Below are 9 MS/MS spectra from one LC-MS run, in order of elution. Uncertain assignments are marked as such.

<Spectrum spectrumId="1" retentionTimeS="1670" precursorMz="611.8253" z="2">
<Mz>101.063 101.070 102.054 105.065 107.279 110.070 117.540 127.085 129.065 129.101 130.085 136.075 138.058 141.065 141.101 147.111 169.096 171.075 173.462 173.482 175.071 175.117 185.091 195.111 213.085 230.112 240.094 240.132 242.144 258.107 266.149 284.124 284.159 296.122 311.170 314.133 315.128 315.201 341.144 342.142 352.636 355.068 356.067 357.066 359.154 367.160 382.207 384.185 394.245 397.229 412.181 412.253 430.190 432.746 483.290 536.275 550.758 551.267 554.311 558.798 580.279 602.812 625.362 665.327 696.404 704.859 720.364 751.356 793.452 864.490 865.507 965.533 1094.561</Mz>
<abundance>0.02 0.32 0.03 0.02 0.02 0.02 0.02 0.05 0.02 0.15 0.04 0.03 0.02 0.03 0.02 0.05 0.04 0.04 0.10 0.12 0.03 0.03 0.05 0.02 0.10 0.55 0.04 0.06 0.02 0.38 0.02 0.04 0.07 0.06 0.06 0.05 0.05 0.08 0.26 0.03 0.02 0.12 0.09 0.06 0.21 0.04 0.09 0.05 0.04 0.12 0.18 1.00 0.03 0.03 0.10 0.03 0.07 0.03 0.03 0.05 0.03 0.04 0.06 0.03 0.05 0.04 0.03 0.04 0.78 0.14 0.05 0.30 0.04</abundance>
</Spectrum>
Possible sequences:
1. (cam)-AETAPAAAAPPAK, 75%
2. AE(cam)TAPAAAAPPAK, 5%
Peak annotations under the best match: 101.070 a1, 102.054 immonium E, 129.065 b1, 129.101 y1-18, 130.085 y1-17, 141.101 int AP-28, 147.111 y1, 169.096 int AP, 195.111 int PP, 230.112 a2, 240.094 b2-18, 240.132 int APA, 258.107 b2, 266.149 int APP, 311.170 int APAA, 315.201 y3, 341.144 b3-18, 359.154 b3, 382.207 int PAAAA, 394.245 y4-18, 397.229 y9^2, 412.181 b4-18, 412.253 y4, 430.190 b4, 432.746 y10^2, 483.290 y5, 602.812 p-18^2, 625.362 y7, 696.404 y8, 793.452 y9, 864.490 y10, 965.533 y11

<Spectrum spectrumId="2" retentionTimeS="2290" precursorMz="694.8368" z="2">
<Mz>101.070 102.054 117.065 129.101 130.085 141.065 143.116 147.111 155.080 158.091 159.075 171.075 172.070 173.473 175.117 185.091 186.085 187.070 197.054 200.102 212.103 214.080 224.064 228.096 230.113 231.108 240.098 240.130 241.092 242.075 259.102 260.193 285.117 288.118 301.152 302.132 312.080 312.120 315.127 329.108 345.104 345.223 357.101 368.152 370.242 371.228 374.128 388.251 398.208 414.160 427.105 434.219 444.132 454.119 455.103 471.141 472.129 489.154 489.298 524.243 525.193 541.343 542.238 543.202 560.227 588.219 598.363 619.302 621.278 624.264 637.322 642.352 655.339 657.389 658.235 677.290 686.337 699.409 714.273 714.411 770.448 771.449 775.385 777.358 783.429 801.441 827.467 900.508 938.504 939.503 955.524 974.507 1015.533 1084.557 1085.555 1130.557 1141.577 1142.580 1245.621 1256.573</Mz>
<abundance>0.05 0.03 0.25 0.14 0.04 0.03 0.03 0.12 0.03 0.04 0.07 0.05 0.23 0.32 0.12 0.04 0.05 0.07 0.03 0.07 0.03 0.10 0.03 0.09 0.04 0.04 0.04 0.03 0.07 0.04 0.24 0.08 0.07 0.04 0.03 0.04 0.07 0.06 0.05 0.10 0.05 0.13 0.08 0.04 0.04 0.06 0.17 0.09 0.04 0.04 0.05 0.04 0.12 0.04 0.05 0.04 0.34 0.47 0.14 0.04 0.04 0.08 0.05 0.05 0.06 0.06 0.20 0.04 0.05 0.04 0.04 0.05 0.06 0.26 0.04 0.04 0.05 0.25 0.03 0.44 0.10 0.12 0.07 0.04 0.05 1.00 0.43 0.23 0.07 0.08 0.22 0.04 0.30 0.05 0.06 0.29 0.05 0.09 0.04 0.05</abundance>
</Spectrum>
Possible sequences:
1. (cam)-SNDDVSGPATQLK, 65%
Peak annotations: 101.070 immonium Q, 117.065 a1, 129.101 y1-18, 130.085 y1-17, 147.111 y1, 155.080 int GP, 212.103 int TQ-18, 230.113 int TQ, 231.108 a2, 241.092 b2-18, 242.075 b2-17, 259.102 b2, 260.193 y2, 302.132 int DVS, 357.101 b3-17, 370.242 y3-18, 371.228 y3-17, 374.128 b3, 388.251 y3, 471.141 b4-18, 472.129 b4-17, 489.154 b4, 489.298 y4, 560.227 a5, 588.219 b5, 657.389 y6, 714.411 y7, 783.429 y8-18, 801.441 y8, 900.508 y9, 1015.533 y10, 1130.557 y11

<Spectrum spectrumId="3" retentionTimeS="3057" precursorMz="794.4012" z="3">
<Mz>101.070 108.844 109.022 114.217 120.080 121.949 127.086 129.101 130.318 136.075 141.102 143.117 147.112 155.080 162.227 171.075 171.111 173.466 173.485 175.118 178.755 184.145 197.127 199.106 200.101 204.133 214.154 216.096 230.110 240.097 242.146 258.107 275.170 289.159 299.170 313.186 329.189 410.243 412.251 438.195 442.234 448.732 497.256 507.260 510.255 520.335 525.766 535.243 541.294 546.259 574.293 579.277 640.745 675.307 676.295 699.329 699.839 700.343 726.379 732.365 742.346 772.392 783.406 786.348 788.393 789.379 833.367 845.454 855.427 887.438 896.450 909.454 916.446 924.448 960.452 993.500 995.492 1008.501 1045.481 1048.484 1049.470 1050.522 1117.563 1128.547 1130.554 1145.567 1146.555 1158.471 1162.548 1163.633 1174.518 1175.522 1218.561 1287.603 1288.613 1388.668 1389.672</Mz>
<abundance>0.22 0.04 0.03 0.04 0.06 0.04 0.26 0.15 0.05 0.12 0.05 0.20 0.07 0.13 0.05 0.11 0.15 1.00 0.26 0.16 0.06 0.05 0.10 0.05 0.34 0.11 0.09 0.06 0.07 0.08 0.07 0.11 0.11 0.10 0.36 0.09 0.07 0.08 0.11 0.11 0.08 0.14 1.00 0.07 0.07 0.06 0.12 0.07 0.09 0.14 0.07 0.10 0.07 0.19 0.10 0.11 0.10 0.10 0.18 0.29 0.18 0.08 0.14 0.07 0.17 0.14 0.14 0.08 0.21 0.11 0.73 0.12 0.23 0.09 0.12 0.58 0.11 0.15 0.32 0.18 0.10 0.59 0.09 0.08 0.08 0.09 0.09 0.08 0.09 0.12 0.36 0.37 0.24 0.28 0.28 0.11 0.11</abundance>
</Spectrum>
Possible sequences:
1. GLP(ox)GPP(ox)GPP(ox)GQSQIGPP(ox)GPTGAAGPR, 25%
Peak annotations: 101.070 immonium Q, 143.117 a2, 171.111 b2, 175.118 y1, 200.101 int GAA, 230.110 int TGA, 299.170 int QIG, 329.189 y3, 438.195 int P(ox)GPP(ox)G, 448.732 y10^2, 497.256 y11^2, 525.766 y12^2, 535.243 int P(ox)GPP(ox)GP, 726.379 y8, 783.406 y9, 788.393 p-18^3, 887.438 y19^2, 896.450 y10, 993.500 y11, 1050.522 y12, 1218.561 b13, 1388.668 b15, 1389.672 b15 13C

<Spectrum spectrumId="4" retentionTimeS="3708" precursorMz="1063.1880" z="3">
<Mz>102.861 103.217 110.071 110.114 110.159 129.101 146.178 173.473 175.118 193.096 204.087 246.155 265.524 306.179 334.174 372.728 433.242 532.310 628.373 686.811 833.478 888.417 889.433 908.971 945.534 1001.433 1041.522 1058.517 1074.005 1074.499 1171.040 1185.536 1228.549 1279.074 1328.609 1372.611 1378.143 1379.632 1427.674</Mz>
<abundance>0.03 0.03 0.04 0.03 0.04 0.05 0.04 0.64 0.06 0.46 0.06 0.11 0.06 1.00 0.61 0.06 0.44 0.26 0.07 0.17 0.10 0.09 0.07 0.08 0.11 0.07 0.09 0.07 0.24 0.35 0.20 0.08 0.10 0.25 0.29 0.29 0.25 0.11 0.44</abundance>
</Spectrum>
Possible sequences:
1. (cam)-YIVVVTDGHPVTGYKEPC(cam)GGIQEAANEAR, 35%
Peak annotations: 110.071 immonium H, 175.118 y1, 193.096 a1, 246.155 y2, 306.179 a2, 334.174 b2, 433.242 b3, 532.310 b4, 686.811 y13^2, 888.417 y8, 1041.522 b9, 1058.517 y10, 1074.005 y20^2, 1074.499 y20^2 13C, 1171.040 y22^2, 1228.549 y23^2, 1279.074 y24^2, 1328.609 y25^2, 1372.611 y13, 1378.143 y26^2, 1427.674 y27^2

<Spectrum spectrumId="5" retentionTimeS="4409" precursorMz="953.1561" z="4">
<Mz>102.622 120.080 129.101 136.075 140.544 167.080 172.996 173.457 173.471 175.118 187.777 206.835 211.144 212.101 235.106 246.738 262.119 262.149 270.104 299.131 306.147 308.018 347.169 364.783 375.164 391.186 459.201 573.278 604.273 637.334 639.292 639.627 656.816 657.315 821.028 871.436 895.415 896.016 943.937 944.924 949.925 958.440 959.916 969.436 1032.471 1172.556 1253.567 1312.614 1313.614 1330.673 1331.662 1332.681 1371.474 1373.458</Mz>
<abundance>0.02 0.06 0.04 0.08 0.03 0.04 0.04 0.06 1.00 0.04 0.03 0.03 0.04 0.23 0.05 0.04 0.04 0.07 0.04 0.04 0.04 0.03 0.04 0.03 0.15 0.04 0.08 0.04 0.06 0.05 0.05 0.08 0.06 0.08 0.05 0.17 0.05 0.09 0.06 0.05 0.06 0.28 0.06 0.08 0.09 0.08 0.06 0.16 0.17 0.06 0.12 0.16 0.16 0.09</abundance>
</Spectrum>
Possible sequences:
1. DGPMC(cam)MHDNQGGAPNYFPNSFSAPDTQPHFVESR at M+2, 75%
2. DGPMC(cam)MHDNQGGAPN(deam)YFPNSFSAPDTQPHFVESR at M+1, 10%
Peak annotations under the best match: 120.080 immonium F, 136.075 immonium Y, 175.118 y1, 262.149 y2, 270.104 b3, 299.131 int PNS, 375.164 int PNY, 391.186 y3, 637.334 y5, 639.292 y17^3, 639.627 y17^3 13C, 656.816 y11^2, 657.315 y11^2 13C, 871.436 y7, 949.925 y17-17^2, 958.440 y17^2, 1312.614 y11, 1313.614 y11 13C, 1371.474 b13

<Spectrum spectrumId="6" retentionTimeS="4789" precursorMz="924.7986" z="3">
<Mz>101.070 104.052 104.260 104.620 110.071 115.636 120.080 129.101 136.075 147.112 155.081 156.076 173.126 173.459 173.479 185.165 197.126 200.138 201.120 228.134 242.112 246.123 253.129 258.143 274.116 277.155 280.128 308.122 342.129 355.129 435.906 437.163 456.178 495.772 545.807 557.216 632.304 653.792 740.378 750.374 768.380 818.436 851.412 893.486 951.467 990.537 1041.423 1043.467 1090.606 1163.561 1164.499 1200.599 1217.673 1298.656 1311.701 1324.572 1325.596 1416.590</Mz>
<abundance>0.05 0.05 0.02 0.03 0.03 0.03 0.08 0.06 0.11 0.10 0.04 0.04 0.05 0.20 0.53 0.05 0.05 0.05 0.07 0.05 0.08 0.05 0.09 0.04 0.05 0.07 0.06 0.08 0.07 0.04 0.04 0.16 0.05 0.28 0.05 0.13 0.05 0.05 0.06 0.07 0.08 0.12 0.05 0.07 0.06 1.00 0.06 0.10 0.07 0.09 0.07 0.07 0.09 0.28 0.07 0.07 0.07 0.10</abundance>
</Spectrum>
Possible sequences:
1. IYYQTVTGGPEDMVQVPGSTTSTVLK at M+1, 60%
Peak annotations: 101.070 immonium Q, 104.052 immonium M, 129.101 y1-18, 136.075 immonium Y, 147.112 y1, 242.112 int PGS, 258.143 int VTG, 277.155 b2, 342.129 int PED, 495.772 y10^2, 750.374 b6-18, 768.380 b6, 851.412 b7-18, 893.486 y9, 990.537 y10, 1217.673 y12

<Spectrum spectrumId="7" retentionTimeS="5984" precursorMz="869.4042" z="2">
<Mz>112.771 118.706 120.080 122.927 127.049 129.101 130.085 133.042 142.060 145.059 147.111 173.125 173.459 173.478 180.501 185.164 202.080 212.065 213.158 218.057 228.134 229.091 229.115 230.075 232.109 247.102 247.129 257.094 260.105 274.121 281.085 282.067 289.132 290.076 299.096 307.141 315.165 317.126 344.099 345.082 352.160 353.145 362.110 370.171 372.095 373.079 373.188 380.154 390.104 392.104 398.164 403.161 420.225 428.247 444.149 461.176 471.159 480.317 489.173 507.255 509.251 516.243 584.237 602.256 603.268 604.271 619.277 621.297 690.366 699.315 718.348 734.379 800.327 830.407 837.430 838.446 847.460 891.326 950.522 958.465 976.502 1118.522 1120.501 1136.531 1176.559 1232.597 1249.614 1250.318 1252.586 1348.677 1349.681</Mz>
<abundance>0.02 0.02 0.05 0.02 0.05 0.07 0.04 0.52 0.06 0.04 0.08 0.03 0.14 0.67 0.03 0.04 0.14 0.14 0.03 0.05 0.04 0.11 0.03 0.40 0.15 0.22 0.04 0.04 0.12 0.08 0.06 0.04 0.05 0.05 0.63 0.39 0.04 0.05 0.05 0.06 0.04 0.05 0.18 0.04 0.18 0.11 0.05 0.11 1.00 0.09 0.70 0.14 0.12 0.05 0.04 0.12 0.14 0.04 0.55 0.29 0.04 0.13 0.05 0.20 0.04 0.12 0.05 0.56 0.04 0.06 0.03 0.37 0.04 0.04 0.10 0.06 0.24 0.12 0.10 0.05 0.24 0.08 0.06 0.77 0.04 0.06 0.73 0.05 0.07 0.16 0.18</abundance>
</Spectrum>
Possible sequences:
1. (cam)-DGC(cam)VLC(cam)ELINSLC(cam)K, 55%
2. D(cam)GC(cam)VLC(cam)ELINSLC(cam)K, 15%
Peak annotations under the best match: 129.101 y1-18, 130.085 y1-17, 133.042 immonium C(cam), 145.059 a1, 147.111 y1, 185.164 int VL-28, 202.080 a2, 212.065 b2-18, 213.158 int VL, 218.057 int GC(cam), 228.134 int IN, 230.075 b2, 232.109 int C(cam)V-28, 260.105 int C(cam)V, 274.121 int LC(cam), 289.132 y2-18, 290.076 int C(cam)E, 307.141 y2, 315.165 int INS, 317.126 int GC(cam)V, 362.110 a3, 372.095 b3-18, 373.188 int C(cam)VL, 390.104 b3, 403.161 int LC(cam)E, 420.225 y3, 428.247 int LINS, 461.176 a4, 471.159 b4-18, 489.173 b4, 507.255 y4, 516.243 int LC(cam)EL, 602.256 b5, 604.271 y5-17, 621.297 y5, 734.379 y6, 847.460 y7, 891.326 b7, 976.502 y8, 1118.522 y9-18, 1136.531 y9, 1232.597 y10-17, 1249.614 y10, 1348.677 y11, 1349.681 y11 13C

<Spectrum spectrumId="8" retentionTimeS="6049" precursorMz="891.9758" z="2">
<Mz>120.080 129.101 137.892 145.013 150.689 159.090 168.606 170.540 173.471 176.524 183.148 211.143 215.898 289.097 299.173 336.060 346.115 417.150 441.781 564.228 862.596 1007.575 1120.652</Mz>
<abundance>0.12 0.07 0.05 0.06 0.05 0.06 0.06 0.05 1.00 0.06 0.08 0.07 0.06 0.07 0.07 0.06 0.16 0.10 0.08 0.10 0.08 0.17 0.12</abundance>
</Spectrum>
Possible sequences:
1. (carb)-GMGGAFVLVLYDELKK, 30%
2. (carb)-GMGGAFVLVLYDEIKK, 10%
Peak annotations under the best match: 120.080 immonium F, 129.101 y1-18, 289.097 b3, 346.115 b4, 417.150 b5, 564.228 b6, 1007.575 y8, 1120.652 y9

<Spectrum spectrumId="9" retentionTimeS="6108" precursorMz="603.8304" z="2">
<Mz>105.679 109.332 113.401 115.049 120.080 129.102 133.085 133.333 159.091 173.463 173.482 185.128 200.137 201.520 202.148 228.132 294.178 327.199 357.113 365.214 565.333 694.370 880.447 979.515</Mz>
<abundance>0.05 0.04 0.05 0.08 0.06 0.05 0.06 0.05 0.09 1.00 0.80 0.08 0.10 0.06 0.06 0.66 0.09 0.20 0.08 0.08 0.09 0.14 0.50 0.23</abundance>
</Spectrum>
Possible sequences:
1. (carb)-ALVWESLAFK, 85%
Theoretical neutral mass: 1205.6445 Da
Peak annotations: 115.049 b1, 120.080 immonium F, 129.102 y1-18, 159.091 immonium W, 185.128 int LA, 200.137 a2, 228.132 b2, 294.178 y2, 327.199 b3, 365.214 y3, 565.333 y5, 694.370 y6, 880.447 y7, 979.515 y8

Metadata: Species of origin: Labeo rohita. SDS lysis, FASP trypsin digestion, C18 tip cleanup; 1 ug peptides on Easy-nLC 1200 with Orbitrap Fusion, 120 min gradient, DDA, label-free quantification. Protease for the digest: trypsin. Setup: Orbitrap Fusion, HCD.